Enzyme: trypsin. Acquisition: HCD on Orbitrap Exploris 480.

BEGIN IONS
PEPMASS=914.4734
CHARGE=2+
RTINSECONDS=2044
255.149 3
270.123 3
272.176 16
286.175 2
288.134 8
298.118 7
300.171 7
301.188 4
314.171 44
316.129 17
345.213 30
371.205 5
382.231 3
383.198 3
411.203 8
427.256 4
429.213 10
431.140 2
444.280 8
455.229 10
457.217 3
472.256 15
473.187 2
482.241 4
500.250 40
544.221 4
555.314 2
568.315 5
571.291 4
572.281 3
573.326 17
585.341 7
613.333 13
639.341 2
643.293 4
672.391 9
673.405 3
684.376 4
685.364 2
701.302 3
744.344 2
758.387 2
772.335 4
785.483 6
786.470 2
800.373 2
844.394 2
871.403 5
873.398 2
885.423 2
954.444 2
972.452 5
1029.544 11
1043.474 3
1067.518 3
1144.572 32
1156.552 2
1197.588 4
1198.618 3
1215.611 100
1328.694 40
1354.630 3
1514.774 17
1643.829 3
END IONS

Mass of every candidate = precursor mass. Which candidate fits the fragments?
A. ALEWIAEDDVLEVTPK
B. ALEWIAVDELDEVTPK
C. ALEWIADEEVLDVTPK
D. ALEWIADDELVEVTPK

D. Match counts for b and y ions: 14 for A, 12 for B, 14 for C and 17 for D.

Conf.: 99%
Interpreted peaks: 1215.611 [y11]; 314.171 [b3]; 500.250 [b4]; 1328.694 [y12]; 1144.572 [y10]; 345.213 [y3]; 573.326 [y5]; 1514.774 [y13]; 316.129 [int EW]; 272.176 [int WI-CO]; 472.256 [a4]; 613.333 [b5]; 1029.544 [y9]; 429.213 [int LEW]; 672.391 [y6]; 288.134 [int EW-CO]; 411.203 [int LEW-H2O]; 444.280 [y4]; 298.118 [int EW-H2O]; 585.341 [a5]; 300.171 [int WI]; 785.483 [y7]; 371.205 [int WIA]; 1197.588 [y11-H2O]; 482.241 [b4-H2O]; 427.256 [y4-NH3]; 684.376 [b6]; 1043.474 [b9]; 1643.829 [y14]; 286.175 [a3]; 1156.552 [b10]; 555.314 [y5-H2O]; 431.140 [int ADDE]; 473.187 [int DDEL]